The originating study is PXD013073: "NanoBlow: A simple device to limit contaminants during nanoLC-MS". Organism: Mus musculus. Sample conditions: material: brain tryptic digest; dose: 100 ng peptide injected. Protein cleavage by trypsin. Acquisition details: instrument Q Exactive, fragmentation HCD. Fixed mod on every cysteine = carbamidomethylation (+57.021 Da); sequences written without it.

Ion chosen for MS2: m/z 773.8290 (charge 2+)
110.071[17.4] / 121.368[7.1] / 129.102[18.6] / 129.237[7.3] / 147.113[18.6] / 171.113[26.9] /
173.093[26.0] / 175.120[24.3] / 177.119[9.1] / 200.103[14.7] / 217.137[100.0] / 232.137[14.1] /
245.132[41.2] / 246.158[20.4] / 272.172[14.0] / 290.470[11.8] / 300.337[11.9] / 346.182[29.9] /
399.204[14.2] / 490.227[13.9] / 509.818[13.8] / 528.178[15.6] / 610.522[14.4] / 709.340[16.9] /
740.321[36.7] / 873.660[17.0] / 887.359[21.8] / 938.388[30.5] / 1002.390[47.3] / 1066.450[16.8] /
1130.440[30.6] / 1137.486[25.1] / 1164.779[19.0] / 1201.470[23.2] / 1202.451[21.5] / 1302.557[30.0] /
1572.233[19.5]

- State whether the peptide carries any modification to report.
  Yes, modified as follows: oxidation on M7.

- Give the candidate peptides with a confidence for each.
  #1 MLTAQDM(+15.99)SYDEAR	0.99

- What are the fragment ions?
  {"y1": 175.120, "y2": 246.158, "y4": 490.227, "y6": 740.321, "y7": 887.359, "y8": 1002.390, "y9": 1130.440, "y10": 1201.470, "b2": 245.132, "b3": 346.182, "y8-CH4SO": 938.388, "y9-CH4SO": 1066.450, "y10-CH4SO": 1137.486, "b4-H2O": 399.204, "a2": 217.137, "int(TA)": 173.093, "int(AQ)": 200.103}

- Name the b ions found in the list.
  b2 and b3.

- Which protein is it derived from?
  Spectrin beta chain, non-erythrocytic 1 (Sptbn1, Q62261), residues 1295 to 1307.

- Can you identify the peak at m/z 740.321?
  The annotation at m/z 740.321 is y6, which stands for the last 6 residues (SYDEAR), charge 1+.

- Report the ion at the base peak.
  The peak at m/z 217.137 is the ion a2, which here means the first 2 residues (ML), charge 1+, minus CO.